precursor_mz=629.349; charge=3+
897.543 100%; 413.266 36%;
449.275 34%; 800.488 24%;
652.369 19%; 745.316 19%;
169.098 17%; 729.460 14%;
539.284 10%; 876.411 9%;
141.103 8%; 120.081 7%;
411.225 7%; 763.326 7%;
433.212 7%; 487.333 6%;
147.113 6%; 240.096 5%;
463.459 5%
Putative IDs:
  FGLDGGESLIPALEQIVK - 90%
Modified residues: none
Organism: Brucella abortus
Residues the ladder does not order: F1-D4, G5-S8, L13-V17
Assignments:
120.08 immonium F
141.10 internal PA-CO
147.11 y1
169.10 internal PA
411.23 internal PALE
433.21 b4
449.28 y8++
539.28 internal PALEQ
652.37 internal PALEQI
729.46 y6
745.32 b8-H2O
763.33 b8
800.49 y7
876.41 b9
897.54 y8

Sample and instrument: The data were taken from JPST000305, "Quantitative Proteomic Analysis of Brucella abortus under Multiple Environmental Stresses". The sample under study is from Brucella abortus. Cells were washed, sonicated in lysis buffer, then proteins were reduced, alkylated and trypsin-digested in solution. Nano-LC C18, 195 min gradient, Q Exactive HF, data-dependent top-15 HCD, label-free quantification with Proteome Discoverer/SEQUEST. The sample: strain: 104-M; material: cells. Digestion was done with trypsin.